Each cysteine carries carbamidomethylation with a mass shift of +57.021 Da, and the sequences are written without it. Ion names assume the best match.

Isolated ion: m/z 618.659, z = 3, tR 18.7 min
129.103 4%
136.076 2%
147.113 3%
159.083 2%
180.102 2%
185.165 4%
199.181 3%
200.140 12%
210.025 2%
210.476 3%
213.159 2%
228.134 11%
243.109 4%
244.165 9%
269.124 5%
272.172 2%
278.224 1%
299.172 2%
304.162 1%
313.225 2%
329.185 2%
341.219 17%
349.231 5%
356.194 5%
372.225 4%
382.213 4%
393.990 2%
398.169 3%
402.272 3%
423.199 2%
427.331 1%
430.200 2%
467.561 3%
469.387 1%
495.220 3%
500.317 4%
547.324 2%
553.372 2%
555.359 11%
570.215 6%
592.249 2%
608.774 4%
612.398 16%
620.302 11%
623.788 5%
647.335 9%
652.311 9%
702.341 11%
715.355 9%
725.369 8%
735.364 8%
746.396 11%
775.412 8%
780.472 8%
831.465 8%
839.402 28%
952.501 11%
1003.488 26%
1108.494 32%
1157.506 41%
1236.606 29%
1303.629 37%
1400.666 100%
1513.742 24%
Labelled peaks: 147.11 -> y1 +K, 244.17 -> y2 +P, 372.23 -> y4 +GA, 500.32 -> y5 +K, 831.47 -> y8 +TTE, 1003.49 -> y10 +GD, 623.79 -> y13 2+ +GGE, 1303.63 -> y14 +G, 652.31 -> y14 2+, 1400.67 -> y15 +P, 1513.74 -> y16 +L, 228.13 -> b2 +NL, 341.22 -> b3 +I, 129.10 -> y1-H2O, 200.14 -> a2, 313.23 -> a3, 269.12 -> int(PGGG), 398.17 -> int(PGGGE)
Top candidate: NLILPGGGEGDTTEKGAPK
Certainty: 99%
Runners-up: none close
Backbone bonds with an ion: 11 of 18
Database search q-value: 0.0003
Neutral mass: 1852.955 Da
Residues the ladder does not order: N1-L2, G7-E9, G10-D11, T12-E14, G16-A17

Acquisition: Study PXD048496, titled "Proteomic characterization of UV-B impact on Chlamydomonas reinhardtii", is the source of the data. Taxonomy: Chlamydomonas reinhardtii. Cells disrupted with glass beads; membrane-enriched pellet solubilized in SDS/Laemmli, stacked in NuPAGE gel, in-gel trypsin digestion; nanoLC-MS/MS on a C18 column with 120-min gradient, Q Exactive HF, label-free. Conditions of this sample: material: cells, membrane-enriched pellet; treatment: control (UV-B blocked); time: 16 h; medium: High Salt Medium. Peptides were generated by digestion with trypsin. Spectrometer: Q Exactive HF.